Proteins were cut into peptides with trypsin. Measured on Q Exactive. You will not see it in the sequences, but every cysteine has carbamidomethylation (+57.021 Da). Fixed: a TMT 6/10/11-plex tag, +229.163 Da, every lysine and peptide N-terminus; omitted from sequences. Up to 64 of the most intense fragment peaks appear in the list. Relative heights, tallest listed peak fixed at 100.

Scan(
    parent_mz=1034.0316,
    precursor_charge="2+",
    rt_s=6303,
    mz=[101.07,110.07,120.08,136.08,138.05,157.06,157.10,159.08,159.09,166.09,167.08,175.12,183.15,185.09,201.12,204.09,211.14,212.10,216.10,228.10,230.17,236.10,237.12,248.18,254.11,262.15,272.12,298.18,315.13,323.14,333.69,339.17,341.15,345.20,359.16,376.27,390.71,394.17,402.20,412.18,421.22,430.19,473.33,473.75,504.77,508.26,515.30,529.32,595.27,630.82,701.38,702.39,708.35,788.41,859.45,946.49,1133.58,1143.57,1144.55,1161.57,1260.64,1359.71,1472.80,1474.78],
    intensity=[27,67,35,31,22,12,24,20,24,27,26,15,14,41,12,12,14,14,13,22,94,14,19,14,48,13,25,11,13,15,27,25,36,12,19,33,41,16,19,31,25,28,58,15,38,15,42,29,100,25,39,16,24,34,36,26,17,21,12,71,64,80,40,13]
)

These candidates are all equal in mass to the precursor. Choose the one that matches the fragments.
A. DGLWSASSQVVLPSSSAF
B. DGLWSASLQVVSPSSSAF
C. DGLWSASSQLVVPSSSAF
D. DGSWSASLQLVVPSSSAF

A, i.e. DGLWSASSQVVLPSSSAF.

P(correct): 0.99
Labelled peaks:
101.07 → Q immonium
120.08 → F immonium
159.09 → W immonium
166.09 → y1+
230.17 → intact tag
237.12 → y2+
254.11 → internal-PSS-H2O
272.12 → internal-PSS
298.18 → internal-LPS
345.20 → b1+
359.16 → internal-PSSS
402.20 → internal-SSQV
430.19 → internal-PSSSA
515.30 → b3+
595.27 → y6+
701.38 → b4+
708.35 → y7+
788.41 → b5+
859.45 → b6+
946.49 → b7+
1133.58 → a9+
1143.57 → b9-H2O+
1144.55 → b9-NH3+
1161.57 → b9+
1260.64 → b10+
1359.71 → b11+
1472.80 → b12+